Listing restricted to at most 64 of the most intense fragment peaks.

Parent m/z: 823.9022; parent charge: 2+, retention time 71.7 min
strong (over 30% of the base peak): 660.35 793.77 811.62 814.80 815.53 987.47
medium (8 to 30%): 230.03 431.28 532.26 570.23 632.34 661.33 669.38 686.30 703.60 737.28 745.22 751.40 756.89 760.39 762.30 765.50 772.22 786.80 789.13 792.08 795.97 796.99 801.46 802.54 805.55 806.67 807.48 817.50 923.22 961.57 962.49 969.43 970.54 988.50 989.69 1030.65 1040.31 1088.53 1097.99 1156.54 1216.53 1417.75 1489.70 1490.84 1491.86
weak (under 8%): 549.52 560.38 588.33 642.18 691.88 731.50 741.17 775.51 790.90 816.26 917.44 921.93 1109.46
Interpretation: [TMT6plex]-SNTQPGFSYSSSR
P(correct): 0.90
Mods: a TMT 6/10/11-plex tag on the N-terminus
Elemental formula: C67[13C]4H108N19[15N]O25
Mass error: -0.0 ppm
Share of listed intensity explained: 37%
Bonds covered: 4 of 12
Peak identities:
- 987.47: y9
- 660.35: b4
- 814.80: precursor-H2O++
- 686.30: y6
- 532.26: b3
- 431.28: b2
- 988.50: y9 isotope
- 661.33: b4 isotope
- 632.34: a4
- 961.57: b7
- 1216.53: y11
- 969.43: y9-H2O
- 816.26: y7-NH3

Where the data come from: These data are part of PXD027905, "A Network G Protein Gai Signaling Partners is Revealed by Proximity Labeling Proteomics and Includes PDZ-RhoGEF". This sample is of Homo sapiens origin. Digestion enzyme: trypsin. Fragment spectra were generated by CID and measured on Orbitrap Fusion. Fragments were measured at unit resolution, so match them within 0.5 m/z.